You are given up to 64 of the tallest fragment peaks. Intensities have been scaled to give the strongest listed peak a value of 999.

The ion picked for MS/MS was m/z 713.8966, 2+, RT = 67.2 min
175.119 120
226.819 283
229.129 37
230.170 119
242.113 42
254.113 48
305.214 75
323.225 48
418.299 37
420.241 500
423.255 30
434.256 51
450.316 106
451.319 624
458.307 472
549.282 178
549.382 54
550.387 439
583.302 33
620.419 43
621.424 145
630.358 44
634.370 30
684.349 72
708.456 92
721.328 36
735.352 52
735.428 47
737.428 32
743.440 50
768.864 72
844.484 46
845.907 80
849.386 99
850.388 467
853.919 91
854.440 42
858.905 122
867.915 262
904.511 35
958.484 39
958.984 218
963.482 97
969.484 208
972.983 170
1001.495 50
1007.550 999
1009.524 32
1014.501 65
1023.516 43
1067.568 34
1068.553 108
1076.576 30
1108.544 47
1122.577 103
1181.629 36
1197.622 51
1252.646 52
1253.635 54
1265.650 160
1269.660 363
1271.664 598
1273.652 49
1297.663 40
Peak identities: 175.12 is y1 | 229.13 is y2-NH3 | 305.21 is intact tag | 420.24 is b1 | 458.31 is y4 | 583.30 is b2 | 630.36 is y6 | 684.35 is b3 | 743.44 is y7 | 844.48 is y8 | 969.48 is b6 | 1007.55 is y9 | 1068.55 is b7 | 1181.63 is b8
Peptide call: [+304.2071]-N[+0.9840]YTIGDVIAR
Certainty: 99%
Close rivals: -
Modified residues: a TMTpro tag on the N-terminus and deamidation on N1; Chemical formula: C57[13C]7H104N14[15N]2O20; Mass error: -0.1 ppm; Cleavages seen: 8 of 9; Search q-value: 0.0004; Precursor neutral mass: 1425.779 Da; Residues the ladder does not order: G5-D6

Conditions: Proteins were digested with trypsin. Measurements were performed with Orbitrap Fusion Lumos as the instrument.